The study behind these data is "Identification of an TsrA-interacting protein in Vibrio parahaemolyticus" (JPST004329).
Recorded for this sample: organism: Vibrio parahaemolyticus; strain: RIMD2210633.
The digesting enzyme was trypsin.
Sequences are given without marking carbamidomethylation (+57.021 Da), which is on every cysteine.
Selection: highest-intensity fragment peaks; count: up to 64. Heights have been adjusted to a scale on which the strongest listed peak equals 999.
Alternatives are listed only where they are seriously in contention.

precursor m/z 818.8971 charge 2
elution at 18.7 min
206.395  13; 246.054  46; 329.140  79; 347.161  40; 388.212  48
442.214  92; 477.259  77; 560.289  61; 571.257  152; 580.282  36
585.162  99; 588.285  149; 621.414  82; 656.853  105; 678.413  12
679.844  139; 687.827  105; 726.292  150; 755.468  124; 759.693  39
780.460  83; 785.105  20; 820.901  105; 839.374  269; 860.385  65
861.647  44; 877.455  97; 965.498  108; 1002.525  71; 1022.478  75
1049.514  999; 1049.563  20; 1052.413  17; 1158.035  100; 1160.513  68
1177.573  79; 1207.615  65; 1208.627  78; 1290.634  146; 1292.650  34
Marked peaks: 726.292: y5; 839.374: y6; 1049.514: y8; 1177.573: y9; 588.285: b5; 580.282: y9-H2O^2; 442.214: b4-H2O; 571.257: b5-NH3; 560.289: a5
Leading candidate: MNTIQPLLDEFCR
Probability correct: 90%
Elemental formula: C70H113N19O22S2
Share of listed intensity explained: 47%
Backbone bonds with an ion: 4 of 12
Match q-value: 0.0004
Observed mass: 1635.780 Da
Order taken from the database: M1-I4, P6-L7, D9-R13